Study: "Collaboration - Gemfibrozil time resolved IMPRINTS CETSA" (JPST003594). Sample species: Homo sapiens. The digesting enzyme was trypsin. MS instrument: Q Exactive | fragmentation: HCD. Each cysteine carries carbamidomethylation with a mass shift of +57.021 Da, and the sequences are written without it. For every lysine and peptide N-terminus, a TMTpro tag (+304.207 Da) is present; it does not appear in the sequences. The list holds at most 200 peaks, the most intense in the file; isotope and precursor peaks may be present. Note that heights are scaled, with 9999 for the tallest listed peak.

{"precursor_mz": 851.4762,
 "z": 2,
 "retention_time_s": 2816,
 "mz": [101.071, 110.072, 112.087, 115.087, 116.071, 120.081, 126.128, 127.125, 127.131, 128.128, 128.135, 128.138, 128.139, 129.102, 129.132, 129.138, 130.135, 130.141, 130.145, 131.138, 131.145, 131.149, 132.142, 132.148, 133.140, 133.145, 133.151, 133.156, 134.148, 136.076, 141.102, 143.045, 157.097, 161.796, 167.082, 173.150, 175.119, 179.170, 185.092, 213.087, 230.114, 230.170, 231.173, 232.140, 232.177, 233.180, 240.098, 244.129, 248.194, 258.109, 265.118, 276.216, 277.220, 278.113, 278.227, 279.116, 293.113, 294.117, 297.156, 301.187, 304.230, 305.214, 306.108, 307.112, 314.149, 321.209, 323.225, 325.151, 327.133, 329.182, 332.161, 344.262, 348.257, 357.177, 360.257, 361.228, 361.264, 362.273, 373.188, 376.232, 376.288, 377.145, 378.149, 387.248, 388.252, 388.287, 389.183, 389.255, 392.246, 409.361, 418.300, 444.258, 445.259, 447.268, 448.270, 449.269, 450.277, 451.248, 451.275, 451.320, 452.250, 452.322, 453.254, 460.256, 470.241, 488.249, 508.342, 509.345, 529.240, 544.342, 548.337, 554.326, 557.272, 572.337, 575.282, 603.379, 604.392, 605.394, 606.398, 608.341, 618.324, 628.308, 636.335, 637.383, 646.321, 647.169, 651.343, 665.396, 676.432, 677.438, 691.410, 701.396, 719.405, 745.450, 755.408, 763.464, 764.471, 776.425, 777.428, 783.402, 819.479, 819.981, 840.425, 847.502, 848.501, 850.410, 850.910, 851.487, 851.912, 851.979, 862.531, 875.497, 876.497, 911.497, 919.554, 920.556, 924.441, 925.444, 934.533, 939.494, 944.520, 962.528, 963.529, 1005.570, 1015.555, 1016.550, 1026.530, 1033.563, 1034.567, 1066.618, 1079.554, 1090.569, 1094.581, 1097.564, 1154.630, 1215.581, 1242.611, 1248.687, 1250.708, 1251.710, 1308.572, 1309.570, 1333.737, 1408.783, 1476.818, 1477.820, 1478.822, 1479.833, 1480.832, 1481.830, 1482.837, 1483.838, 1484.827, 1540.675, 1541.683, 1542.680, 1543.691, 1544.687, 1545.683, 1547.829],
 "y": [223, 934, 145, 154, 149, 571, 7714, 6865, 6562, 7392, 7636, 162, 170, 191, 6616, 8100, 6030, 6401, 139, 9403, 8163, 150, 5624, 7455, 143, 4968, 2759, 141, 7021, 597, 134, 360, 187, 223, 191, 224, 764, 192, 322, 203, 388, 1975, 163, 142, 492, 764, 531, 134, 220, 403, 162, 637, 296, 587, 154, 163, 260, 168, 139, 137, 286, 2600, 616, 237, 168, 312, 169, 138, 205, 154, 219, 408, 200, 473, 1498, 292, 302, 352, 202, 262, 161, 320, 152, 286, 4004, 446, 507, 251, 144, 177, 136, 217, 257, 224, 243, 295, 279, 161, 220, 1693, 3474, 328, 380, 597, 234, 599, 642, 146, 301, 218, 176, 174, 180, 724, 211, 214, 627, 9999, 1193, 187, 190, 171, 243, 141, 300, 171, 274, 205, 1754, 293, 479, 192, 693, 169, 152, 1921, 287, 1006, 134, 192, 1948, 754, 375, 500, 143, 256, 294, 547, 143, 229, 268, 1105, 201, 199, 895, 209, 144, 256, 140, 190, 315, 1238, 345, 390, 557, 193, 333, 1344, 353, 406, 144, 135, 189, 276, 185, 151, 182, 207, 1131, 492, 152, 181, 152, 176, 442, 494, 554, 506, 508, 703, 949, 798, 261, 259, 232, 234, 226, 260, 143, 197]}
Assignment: M[Oxidation]PSFGVSAPGK
Posterior probability: 99%
Alternative assignments: none close
Monoisotopic mass: 1700.9417 Da | Precursor error: -2.2 ppm | Share of listed intensity explained: 78% | Cleavages seen: 9 of 10 | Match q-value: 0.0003 | Protein's organism: Homo sapiens | Stretches of unproven order: P2-S3
Assignments:
120.081 → F immonium
126.128 → tag reporter
127.125 → tag reporter
127.131 → tag reporter
128.128 → tag reporter
128.135 → tag reporter
128.138 → tag reporter
128.139 → tag reporter
129.132 → tag reporter
129.138 → tag reporter
130.135 → tag reporter
130.141 → tag reporter
130.145 → tag reporter
131.138 → tag reporter
131.145 → tag reporter
131.149 → tag reporter
132.142 → tag reporter
132.148 → tag reporter
133.140 → tag reporter
133.145 → tag reporter
133.151 → tag reporter
133.156 → tag reporter
134.148 → tag reporter
244.129 → GVS internal
305.214 → whole tag
314.149 → PSF-H2O internal
332.161 → PSF internal
389.183 → PSFG internal
451.320 → y(1)
452.250 → b(1)
452.322 → y(1) isotope
453.254 → b(1) isotope
488.249 → PSFGV internal
508.342 → y(2)
509.345 → y(2) isotope
572.337 → b(3)-CH4SO
575.282 → PSFGVS internal
605.394 → y(3)
606.398 → y(3) isotope
608.341 → a(3)
618.324 → b(3)-H2O
636.335 → b(3)
676.432 → y(4)
677.438 → y(4) isotope
719.405 → b(4)-CH4SO
745.450 → y(5)-H2O
755.408 → a(4)
763.464 → y(5)
764.471 → y(5) isotope
776.425 → b(5)-CH4SO
777.428 → b(5)-CH4SO isotope
783.402 → b(4)
819.479 → prec-CH4SO++
819.981 → prec-CH4SO++ isotope
840.425 → b(5)
862.531 → y(6)
875.497 → b(6)-CH4SO
876.497 → b(6)-CH4SO isotope
911.497 → a(6)
919.554 → y(7)
920.556 → y(7) isotope
939.494 → b(6)
962.528 → b(7)-CH4SO
963.529 → b(7)-CH4SO isotope
1026.530 → b(7)
1033.563 → b(8)-CH4SO
1034.567 → b(8)-CH4SO isotope
1066.618 → y(8)
1079.554 → b(8)-H2O
1097.564 → b(8)
1250.708 → y(10)
1251.710 → y(10) isotope